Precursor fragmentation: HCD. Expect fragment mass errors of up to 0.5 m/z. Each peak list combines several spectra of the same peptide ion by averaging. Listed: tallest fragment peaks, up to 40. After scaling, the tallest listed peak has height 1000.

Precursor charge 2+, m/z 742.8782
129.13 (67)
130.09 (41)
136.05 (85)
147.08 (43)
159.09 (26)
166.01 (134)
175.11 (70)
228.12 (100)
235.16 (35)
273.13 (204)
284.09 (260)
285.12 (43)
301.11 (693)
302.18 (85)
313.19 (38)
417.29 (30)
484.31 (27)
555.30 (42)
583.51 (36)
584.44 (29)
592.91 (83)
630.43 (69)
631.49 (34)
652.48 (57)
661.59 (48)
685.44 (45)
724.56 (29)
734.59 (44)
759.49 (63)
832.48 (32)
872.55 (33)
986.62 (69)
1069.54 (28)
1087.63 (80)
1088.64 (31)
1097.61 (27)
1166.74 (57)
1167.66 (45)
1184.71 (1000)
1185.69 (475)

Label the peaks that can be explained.
175.11 [y1 +R] | 417.29 [y3 +IE] | 630.43 [y5 +NV] | 759.49 [y6 +E] | 872.55 [y7 +L] | 986.62 [y8 +N] | 1087.63 [y9 +T] | 1184.71 [y10 +P] | 592.91 [y10++] | 661.59 [y11++ +H] | 301.11 [b2 +YH] | 1069.54 [y9-H2O] | 1166.74 [y10-H2O] | 652.48 [y11-H2O++] | 284.09 [b2-NH3] | 273.13 [a2] | 631.49 [y5 isotope] | 1088.64 [y9 isotope] | 1185.69 [y10 isotope]

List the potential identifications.
1. YHPTNLENVIER (confident)

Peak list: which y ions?
y1, y3, y5, y6, y7, y8, y9, y10 and y11.